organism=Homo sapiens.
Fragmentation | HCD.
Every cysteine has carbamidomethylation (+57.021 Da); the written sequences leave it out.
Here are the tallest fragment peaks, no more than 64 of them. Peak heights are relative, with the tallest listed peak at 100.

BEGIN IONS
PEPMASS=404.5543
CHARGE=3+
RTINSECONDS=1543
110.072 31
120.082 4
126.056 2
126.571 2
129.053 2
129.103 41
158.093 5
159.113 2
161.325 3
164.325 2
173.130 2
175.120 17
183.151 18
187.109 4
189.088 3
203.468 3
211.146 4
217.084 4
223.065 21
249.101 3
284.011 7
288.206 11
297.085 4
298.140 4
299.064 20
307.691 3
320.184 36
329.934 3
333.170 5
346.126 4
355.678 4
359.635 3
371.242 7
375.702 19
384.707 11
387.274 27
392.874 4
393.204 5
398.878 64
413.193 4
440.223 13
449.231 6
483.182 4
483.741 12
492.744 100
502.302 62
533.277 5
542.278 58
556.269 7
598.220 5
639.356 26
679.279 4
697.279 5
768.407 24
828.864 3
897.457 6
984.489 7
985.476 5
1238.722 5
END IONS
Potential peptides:
1) KVSEEHDVLR, probability 99%
Modifications: none; Formula: C51H86N16O18; Monoisotopic mass: 1210.6306 Da; Mass error: +8.6 ppm; Intensity explained: 74%; Backbone bonds with an ion: 9 of 9
Ion assignments:
H immonium: 110.072
y1-NH3: 158.093
internal-VS-CO: 159.113
y1: 175.120
internal-VS: 187.109
internal-SE-CO: 189.088
b2-NH3: 211.146
internal-SE: 217.084
y2: 288.206
y5++: 320.184
internal-SEE: 346.126
b6++: 355.678
y6-H2O++: 375.702
y6++: 384.707
y3: 387.274
parent-NH3+++: 398.878
b7++: 413.193
y7-H2O++: 440.223
y7++: 449.231
y8-H2O++: 483.741
y8++: 492.744
y4: 502.302
y9-H2O++: 533.277
y9++: 542.278
b5-NH3: 556.269
y5: 639.356
y6: 768.407
y7: 897.457
y8: 984.489